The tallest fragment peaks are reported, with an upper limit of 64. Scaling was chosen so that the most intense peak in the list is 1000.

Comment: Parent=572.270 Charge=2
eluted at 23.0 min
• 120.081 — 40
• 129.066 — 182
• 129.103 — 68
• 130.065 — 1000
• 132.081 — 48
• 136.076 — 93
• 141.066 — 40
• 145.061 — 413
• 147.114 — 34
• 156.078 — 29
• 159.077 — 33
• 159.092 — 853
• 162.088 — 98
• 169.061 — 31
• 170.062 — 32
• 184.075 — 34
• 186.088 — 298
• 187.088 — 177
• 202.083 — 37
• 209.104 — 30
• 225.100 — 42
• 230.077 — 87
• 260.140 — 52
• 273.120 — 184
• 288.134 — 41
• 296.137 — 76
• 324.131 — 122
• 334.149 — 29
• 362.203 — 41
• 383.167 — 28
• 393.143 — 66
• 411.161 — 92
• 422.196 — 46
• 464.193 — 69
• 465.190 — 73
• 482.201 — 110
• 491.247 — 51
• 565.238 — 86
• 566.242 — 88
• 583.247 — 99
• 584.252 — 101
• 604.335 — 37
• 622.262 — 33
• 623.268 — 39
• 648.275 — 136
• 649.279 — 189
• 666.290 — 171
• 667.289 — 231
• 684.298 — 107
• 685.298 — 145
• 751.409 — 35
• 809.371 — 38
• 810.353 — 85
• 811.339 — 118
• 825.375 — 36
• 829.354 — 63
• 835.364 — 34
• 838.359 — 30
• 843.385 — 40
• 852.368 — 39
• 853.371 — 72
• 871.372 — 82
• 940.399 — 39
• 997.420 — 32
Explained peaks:
| m/z | ion |
|---|---|
| 120.081 | F immonium |
| 129.103 | y1-H2O |
| 136.076 | Y immonium |
| 147.114 | y1 |
| 202.083 | a2 |
| 230.077 | b2 |
| 362.203 | y3 |
| 393.143 | b3 |
| 491.247 | y4 |
| 604.335 | y5 |
| 751.409 | y6 |
| 997.420 | b8 |
Top candidate: NDYFIETNK
Confidence in the match: 90%
Also possible: none
Elemental formula: C51H74N12O18
Monoisotopic mass: 1142.5244 Da
Share of listed intensity explained: 9%
Cleavages seen: 6 of 8
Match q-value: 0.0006
Stretches of unproven order: N1-D2, T7-N8

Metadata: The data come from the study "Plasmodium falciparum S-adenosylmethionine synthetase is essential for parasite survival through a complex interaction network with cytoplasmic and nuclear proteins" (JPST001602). Sample conditions: organism: Plasmodium falciparum; strain: NF54; extract: streptavidin pull-down of biotinylated proteins; method: nanoLC-MS/MS Orbitrap Exploris 480 DDA positive mode. The protease here was trypsin. Precursors were fragmented using HCD.